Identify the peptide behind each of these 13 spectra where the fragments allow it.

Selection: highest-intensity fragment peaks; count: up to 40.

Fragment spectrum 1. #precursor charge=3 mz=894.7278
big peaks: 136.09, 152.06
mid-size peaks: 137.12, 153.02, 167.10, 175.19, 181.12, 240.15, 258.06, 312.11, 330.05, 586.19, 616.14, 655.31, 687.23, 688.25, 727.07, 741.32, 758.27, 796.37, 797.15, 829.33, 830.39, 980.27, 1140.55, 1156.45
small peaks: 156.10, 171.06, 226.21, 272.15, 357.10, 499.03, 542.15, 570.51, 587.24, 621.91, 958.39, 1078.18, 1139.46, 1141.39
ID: unknown

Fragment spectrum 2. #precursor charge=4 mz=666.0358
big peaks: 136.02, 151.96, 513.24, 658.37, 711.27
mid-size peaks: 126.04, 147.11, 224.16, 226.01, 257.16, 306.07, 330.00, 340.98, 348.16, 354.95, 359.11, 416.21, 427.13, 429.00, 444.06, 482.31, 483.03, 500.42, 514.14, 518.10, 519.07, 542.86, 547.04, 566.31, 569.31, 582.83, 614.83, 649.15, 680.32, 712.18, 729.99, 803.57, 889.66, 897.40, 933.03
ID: none found

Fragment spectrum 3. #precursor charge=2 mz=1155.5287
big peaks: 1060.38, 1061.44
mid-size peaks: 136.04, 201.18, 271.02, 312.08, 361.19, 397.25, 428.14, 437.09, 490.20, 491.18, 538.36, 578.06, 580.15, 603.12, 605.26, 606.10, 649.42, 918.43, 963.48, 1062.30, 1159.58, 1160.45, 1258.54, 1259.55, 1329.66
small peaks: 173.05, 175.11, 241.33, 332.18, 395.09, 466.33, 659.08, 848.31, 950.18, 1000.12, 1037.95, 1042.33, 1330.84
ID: unassigned

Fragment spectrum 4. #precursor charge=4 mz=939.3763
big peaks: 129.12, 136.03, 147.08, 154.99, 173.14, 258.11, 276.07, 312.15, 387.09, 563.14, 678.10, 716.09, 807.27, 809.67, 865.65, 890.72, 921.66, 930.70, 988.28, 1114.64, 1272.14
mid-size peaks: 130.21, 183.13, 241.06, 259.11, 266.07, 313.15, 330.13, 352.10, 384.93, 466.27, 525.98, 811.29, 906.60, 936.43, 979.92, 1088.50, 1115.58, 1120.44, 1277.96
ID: SLEET(+79.97)LHNVDLS(+79.97)S(+79.97)DDELPRDEEALEDSAEEK (very weak); S(+79.97)LEETLHNVDLS(+79.97)S(+79.97)DDELPRDEEALEDSAEEK (very weak); S(+79.97)LEET(+79.97)LHNVDLS(+79.97)SDDELPRDEEALEDSAEEK (very weak); S(+79.97)LEET(+79.97)LHNVDLSS(+79.97)DDELPRDEEALEDSAEEK (very weak)
The doubt is over which residue is modified.
Marked peaks (best match): y1 (147.08), a2 (173.14), y2 (276.07), b3 (330.13), y5 (563.14), y6 (678.10), y7 (807.27), y15(2+) (865.65), b14(2+) (890.72), y16(2+) (930.70), y17(2+) (988.28), y10 (1120.44)

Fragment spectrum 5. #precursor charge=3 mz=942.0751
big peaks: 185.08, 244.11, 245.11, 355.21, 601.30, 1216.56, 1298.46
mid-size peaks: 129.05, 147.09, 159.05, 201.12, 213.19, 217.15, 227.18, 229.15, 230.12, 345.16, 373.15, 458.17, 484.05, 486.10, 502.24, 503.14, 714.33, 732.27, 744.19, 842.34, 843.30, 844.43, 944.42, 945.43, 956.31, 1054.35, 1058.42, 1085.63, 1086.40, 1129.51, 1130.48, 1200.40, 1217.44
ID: unidentified

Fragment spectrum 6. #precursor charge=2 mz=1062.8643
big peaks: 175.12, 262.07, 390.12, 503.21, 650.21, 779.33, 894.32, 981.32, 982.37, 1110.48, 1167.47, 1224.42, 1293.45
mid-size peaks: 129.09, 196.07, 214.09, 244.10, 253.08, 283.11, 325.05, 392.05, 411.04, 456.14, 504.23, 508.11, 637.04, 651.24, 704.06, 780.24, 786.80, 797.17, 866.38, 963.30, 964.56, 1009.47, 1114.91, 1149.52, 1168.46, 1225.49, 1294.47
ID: VNS(+79.97)S(+79.97)GES(+79.97)GGESDEFLQSR (strong)
Marked peaks: y1 (175.12), b2-H2O (196.07), b2 (214.09), y2-H2O (244.10), y2 (262.07), b3-H3PO4 (283.11), y3 (390.12), y4 (503.21), y4 13C (504.23), y5 (650.21), y5 13C (651.24), y6 (779.33), y6 13C (780.24), y7 (894.32), y8-H2O (963.30), y8 (981.32), y9 (1110.48), y10-H2O (1149.52), y10 (1167.47), y10 13C (1168.46), y11 (1224.42), y11 13C (1225.49), y12-H3PO4 (1293.45), y12-H3PO4 13C (1294.47)

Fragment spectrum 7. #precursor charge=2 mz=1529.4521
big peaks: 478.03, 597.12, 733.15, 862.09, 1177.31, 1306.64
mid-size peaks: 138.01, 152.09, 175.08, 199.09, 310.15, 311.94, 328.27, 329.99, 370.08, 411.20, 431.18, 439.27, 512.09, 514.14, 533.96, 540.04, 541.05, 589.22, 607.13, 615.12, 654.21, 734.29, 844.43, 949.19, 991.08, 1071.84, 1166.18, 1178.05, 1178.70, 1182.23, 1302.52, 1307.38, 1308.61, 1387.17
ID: no peptide assigned

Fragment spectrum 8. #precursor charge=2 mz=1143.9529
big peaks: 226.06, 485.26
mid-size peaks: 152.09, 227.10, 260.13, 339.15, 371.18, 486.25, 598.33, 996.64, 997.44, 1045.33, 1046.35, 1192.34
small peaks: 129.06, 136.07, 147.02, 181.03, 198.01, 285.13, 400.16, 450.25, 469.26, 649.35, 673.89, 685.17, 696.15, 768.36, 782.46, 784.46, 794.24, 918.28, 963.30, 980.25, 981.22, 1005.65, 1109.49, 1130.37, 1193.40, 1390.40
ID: unknown

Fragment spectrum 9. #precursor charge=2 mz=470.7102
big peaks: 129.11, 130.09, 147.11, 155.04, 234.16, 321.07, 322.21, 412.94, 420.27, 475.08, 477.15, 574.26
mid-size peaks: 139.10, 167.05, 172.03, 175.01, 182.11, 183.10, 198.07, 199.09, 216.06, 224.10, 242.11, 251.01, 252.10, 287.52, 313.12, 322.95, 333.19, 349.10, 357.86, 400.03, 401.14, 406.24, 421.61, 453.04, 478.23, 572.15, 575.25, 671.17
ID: QAS(+79.97)PGSVSK (very strong)
Marked peaks: y1-H2O (129.11), y1 (147.11), a2 (172.03), b2-H2O (182.11), b2-NH3 (183.10), y2 (234.16), y3 (333.19), b3-H2O (349.10), y8-H3PO4(2+) (357.86), y4 (420.27), y5 (477.15), y5 13C (478.23), y6 (574.26), y6 13C (575.25)

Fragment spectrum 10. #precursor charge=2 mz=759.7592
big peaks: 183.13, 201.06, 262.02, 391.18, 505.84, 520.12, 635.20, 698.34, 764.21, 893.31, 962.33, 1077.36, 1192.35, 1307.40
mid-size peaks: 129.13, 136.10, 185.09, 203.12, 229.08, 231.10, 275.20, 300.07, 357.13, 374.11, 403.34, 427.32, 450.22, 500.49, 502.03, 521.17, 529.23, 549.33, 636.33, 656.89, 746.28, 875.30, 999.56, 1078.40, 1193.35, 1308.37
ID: LDDDS(+79.97)EEDEESR (very strong)
Marked peaks: a2 (201.06), b2 (229.08), y2 (262.02), y3-NH3 (374.11), y3 (391.18), y4 (520.12), y4 13C (521.17), y5 (635.20), y5 13C (636.33), y6-H2O (746.28), y6 (764.21), y7 (893.31), y8-H3PO4 (962.33), y9-H3PO4 (1077.36), y9-H3PO4 13C (1078.40), y10-H3PO4 (1192.35), y10-H3PO4 13C (1193.35), y11-H3PO4 (1307.40), y11-H3PO4 13C (1308.37)

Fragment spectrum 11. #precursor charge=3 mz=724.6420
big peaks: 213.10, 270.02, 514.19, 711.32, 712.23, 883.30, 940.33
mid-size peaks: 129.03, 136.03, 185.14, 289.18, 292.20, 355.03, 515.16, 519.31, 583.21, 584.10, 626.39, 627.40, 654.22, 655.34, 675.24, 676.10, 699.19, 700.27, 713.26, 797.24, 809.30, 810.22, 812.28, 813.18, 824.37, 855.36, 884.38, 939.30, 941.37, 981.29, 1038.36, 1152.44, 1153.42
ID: S(+79.97)AASREDLAGPDIGAS(+79.97)PQGGR (moderate); SAAS(+79.97)REDLAGPDIGAS(+79.97)PQGGR (very weak)
The doubt is over which residue is modified.
Marked peaks (best match): y3 (289.18), y6-H3PO4(2+) or b3-H2O (292.20), y5 (514.19), y5 13C (515.16), y10(2+) or b11-H3PO4(2+) (519.31), y6-H3PO4 (583.21), y7-H3PO4 or a6 (654.22), b7-H3PO4 (699.19), b7-H3PO4 13C (700.27), b7 (797.24), y8 (809.30), y8 13C (810.22), b8-H3PO4 (812.28), b8-H3PO4 13C (813.18), y9-H3PO4 (824.37), b9-H3PO4 or y18-H3PO4(2+) (883.30), b10-H3PO4 (940.33), b10-H3PO4 13C (941.37), b9 (981.29), b10 (1038.36), b12-H3PO4 (1152.44), b12-H3PO4 13C (1153.42)

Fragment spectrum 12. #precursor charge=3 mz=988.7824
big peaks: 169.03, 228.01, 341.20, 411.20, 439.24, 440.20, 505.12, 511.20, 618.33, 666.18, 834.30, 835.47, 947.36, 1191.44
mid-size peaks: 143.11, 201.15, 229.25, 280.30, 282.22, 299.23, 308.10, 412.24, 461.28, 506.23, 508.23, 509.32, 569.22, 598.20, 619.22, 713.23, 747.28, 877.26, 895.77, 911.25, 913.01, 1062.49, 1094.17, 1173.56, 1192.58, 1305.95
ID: not identified

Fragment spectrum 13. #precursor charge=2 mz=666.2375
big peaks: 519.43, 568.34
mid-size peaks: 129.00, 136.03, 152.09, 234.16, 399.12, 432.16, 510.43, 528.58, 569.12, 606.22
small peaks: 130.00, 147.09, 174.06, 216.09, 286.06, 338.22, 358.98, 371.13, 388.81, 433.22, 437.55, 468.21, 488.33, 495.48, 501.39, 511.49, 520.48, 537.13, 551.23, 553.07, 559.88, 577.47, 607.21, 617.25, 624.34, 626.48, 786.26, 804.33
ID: REIS(+79.97)S(+79.97)S(+79.97)PTSK (strong)
Marked peaks: a1 or y1-H2O (129.00), y1 (147.09), y2-H2O (216.09), y2 (234.16), b2 (286.06), a3 (371.13), b3 (399.12), y4 (432.16), y4 13C (433.22), b4-H3PO4 (468.21), parent-H3PO4(2+) (617.25)

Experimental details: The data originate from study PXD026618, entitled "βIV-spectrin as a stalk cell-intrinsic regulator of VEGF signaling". The biological material was derived from Mus musculus. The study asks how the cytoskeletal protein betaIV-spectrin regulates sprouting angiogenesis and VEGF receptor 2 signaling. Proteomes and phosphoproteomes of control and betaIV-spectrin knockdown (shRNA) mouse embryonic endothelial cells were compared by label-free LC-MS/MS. Cell lysates in-gel digested with trypsin or in-solution digested with sequential TiO2/Fe-NTA phosphopeptide enrichment (n=3 per group); nanoLC-ESI-MS/MS positive mode on Orbitrap Fusion Lumos; Mascot/Scaffold search, Progenesis label-free quantification. Run on Orbitrap Fusion Lumos. Fragment tolerance: 0.5 m/z.